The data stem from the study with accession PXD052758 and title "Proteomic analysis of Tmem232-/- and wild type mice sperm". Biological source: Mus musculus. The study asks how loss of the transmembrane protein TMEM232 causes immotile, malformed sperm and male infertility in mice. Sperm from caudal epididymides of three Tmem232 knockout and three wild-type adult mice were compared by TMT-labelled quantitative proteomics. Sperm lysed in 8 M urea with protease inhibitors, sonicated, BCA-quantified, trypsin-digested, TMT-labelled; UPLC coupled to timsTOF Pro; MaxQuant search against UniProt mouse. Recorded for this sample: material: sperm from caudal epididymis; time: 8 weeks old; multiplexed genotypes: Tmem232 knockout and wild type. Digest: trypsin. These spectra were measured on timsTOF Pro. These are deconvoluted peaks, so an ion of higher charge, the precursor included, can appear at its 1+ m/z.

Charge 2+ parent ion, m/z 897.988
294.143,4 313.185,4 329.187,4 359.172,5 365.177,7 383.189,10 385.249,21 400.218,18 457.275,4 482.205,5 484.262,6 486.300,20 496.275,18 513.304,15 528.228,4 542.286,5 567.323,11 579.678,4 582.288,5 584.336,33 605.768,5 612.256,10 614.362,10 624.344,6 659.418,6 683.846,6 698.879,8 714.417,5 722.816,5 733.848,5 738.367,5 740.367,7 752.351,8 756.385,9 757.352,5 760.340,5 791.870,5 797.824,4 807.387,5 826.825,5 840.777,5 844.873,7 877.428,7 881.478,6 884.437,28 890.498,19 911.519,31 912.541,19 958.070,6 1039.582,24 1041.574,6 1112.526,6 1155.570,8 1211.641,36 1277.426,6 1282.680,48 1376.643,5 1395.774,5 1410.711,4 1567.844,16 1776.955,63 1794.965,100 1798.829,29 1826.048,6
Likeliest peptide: QVTALAGDQPTVQTPLR 0.99
Modified residues: none
Calculated mass: 1793.9636 Da
Explained intensity: 59%
Bonds covered: 10 of 16
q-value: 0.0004
Protein match: Filamin-A (Flna, Q8BTM8)
Position in protein: 1737-1753
Species: Mus musculus
Precursor neutral mass: 1793.961 Da
Specificity: one end was not made by the enzyme
Matched peaks: 1794.965 (precursor) | 1282.680 (y12) | 1211.641 (y11) | 584.336 (b6) | 911.519 (y8) | 884.437 (b9) | 1039.582 (y9) | 385.249 (y3) | 486.300 (y4) | 400.218 (b4) | 496.275 (b5-NH3) | 1567.844 (y15) | 513.304 (b5) | 567.323 (b6-NH3) | 614.362 (y5) | 383.189 (b4-NH3) | 756.385 (b8) | 624.344 (b7-NH3) | 738.367 (b8-H2O) | 1395.774 (y13) | 1410.711 (b14) | 313.185 (int(ALAG)) | 329.187 (b3)